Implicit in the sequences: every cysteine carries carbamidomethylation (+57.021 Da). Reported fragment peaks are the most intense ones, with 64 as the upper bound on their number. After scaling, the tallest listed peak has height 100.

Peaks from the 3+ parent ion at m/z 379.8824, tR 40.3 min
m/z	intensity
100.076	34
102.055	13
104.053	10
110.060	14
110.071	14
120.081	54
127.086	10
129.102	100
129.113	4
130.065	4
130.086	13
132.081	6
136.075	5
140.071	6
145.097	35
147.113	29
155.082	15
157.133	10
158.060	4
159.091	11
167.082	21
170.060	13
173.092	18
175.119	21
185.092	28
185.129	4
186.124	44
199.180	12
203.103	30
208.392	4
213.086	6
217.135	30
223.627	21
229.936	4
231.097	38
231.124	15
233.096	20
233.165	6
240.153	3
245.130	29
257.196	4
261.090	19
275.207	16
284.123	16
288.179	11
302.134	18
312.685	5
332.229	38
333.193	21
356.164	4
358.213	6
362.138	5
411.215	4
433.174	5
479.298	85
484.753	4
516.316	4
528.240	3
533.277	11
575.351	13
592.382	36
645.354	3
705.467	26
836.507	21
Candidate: ATEMLIFGKK - 0.99
PTMs: none | Molecular formula: C52H88N12O14S | Calculated monoisotopic mass: 1136.6264 Da | Error: -0.9 ppm | Cleavages seen: 8 of 9 | Organism: Homo sapiens | Neutral mass: 1136.625 Da
Assigned peaks: 102.055 [imm. E]; 104.053 [imm. M]; 120.081 [imm. F]; 129.102 [y1-H2O]; 130.086 [y1-NH3]; 145.097 [a2]; 147.113 [y1]; 155.082 [b2-H2O]; 173.092 [b2]; 186.124 [internal GK]; 203.103 [internal TE-CO]; 213.086 [internal TE-H2O]; 217.135 [internal ML-CO]; 231.097 [internal TE]; 233.096 [internal EM-CO]; 240.153 [y4++]; 245.130 [internal ML]; 257.196 [y2-H2O]; 261.090 [internal EM]; 275.207 [y2]; 284.123 [b3-H2O]; 288.179 [y5-NH3++]; 302.134 [b3]; 332.229 [y3]; 333.193 [internal FGK]; 362.138 [internal TEM]; 433.174 [b4]; 479.298 [y4]; 575.351 [y5-NH3]; 592.382 [y5]; 705.467 [y6]; 836.507 [y7]

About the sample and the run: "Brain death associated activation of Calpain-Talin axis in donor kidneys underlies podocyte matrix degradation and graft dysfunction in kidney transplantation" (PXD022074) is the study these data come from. The sample was sourced from Homo sapiens. The proteins underwent trypsin digestion. The peptides were measured on Q Exactive HF.